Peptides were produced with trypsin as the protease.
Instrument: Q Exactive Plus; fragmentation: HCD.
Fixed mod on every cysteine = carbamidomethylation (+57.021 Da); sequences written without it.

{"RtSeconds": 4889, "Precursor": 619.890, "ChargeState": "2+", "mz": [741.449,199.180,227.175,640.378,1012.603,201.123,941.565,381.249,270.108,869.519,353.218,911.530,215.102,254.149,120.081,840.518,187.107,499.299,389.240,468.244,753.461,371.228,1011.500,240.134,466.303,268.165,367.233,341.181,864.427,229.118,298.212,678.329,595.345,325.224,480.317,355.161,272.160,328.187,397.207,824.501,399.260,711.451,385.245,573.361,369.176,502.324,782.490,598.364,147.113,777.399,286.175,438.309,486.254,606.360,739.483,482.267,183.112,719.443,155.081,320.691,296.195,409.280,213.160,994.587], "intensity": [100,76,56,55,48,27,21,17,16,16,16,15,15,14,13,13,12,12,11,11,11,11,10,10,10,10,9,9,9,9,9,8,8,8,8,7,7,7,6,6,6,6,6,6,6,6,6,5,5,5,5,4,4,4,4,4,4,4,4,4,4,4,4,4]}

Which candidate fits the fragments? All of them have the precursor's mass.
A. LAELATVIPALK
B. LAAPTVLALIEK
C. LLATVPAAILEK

LLATVPAAILEK, choice C.

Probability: 99%
Interpreted peaks: 741.449 is y7; 199.180 is a2; 227.175 is b2; 1012.603 is y10; 201.123 is int. TV; 941.565 is y9; 381.249 is b4-H2O; 353.218 is int. PAAI; 254.149 is int. ATV-H2O; 840.518 is y8; 389.240 is y3; 371.228 is y7++; 240.134 is int. PAA; 466.303 is int. PAAIL; 268.165 is int. VPA; 298.212 is b3; 595.345 is int. PAAILE; 480.317 is b5-H2O; 272.160 is int. ATV; 399.260 is b4; 385.245 is int. LATV; 573.361 is y5; 502.324 is y4; 147.113 is y1; 286.175 is int. LAT; 183.112 is int. TV-H2O; 719.443 is b8-H2O; 994.587 is y10-H2O